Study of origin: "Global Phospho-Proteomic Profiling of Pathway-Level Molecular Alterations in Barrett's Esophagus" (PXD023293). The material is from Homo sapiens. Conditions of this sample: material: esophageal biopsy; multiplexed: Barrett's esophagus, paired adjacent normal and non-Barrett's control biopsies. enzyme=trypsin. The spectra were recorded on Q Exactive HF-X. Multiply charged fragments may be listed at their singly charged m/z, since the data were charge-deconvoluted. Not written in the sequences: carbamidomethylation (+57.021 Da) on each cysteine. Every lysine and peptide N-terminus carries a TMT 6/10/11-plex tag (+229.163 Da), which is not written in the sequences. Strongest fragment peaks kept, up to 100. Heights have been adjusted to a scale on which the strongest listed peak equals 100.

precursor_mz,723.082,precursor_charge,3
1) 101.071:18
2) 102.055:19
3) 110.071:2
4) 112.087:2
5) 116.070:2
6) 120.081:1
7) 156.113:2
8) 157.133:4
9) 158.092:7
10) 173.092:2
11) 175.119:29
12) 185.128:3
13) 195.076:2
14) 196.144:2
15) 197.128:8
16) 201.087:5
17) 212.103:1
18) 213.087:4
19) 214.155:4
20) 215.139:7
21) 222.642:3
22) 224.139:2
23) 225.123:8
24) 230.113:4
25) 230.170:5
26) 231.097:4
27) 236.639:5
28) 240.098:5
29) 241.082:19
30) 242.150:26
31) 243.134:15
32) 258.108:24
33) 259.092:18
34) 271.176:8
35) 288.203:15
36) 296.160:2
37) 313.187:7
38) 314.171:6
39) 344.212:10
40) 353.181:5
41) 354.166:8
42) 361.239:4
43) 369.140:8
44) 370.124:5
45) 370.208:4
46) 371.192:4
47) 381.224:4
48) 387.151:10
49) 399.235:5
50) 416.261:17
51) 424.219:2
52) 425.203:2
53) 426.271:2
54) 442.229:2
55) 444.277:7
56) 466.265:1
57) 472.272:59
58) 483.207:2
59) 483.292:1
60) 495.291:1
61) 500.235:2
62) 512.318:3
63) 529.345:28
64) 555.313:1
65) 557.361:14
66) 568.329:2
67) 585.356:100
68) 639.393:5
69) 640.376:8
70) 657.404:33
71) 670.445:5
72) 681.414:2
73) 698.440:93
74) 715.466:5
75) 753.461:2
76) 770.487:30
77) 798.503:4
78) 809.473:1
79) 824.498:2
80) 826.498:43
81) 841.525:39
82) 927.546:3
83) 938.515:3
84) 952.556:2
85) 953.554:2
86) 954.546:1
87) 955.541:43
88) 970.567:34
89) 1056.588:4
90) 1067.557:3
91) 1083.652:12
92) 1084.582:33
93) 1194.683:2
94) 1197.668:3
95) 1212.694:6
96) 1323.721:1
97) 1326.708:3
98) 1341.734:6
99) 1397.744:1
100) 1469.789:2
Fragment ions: y1 175.119, y2 288.203, y3 416.261, y4 529.345, y5 657.404, y6 770.487, y7 841.525, y8 970.567, y9 1083.652, y10 1212.694, y11 1341.734, y12 1469.789, b1 344.212, b2 472.272, b3 585.356, b4 698.440, b5 826.498, b6 955.541, b7 1084.582, b8 1197.668, b9 1326.708, b10 1397.744, y1-NH3 158.092, y2-NH3 271.176, y3-NH3 399.235, y4-NH3 512.318, y5-NH3 640.376, y6-NH3 753.461, y7-NH3 824.498, y8-H2O 952.556, y10-H2O 1194.683, y11-H2O 1323.721, b3-NH3 568.329, b4-NH3 681.414, b5-NH3 809.473, b6-NH3 938.515, b7-NH3 1067.557, a2 444.277, a3 557.361, a4 670.445, a5 798.503, a6 927.546, a7 1056.588, AL-CO internal 157.133, EA-CO internal 173.092, AL internal 185.128, EA internal 201.087, QL-CO internal 214.155, EL-CO internal 215.139, EL-H2O internal 225.123, QE-CO internal 230.113, EE-CO internal 231.097, QE-H2O internal 240.098, EE-H2O internal 241.082, QL internal 242.150, EL internal 243.134, QE internal 258.108, EE internal 259.092, LEA-H2O internal 296.160, ALQ internal 313.187, LEA internal 314.171, LQE-H2O internal 353.181, QEE-H2O internal 369.140, QLQ internal 370.208, LQE internal 371.192, QEE internal 387.151, ALQL internal 426.271, EALQ internal 442.229, QLLQ internal 483.292, LQEE internal 500.235, imm(Q) 101.071, imm(E) 102.055, imm(R-NH3) 112.087, intact tag 230.170, y8-H2O 13C 953.554
Candidate: NQLLQEELEALQLQLR (0.99)
PTMs: only the fixed ones | Formula: C92[13C]4H164N25[15N]O30 | Calculated mass: 2166.2211 Da | Backbone bonds with an ion: 15 of 15 | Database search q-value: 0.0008 | Protein: Periplakin (PPL, O60437) | Neutral mass: 2166.224 Da | Order not fixed by the main ion series: none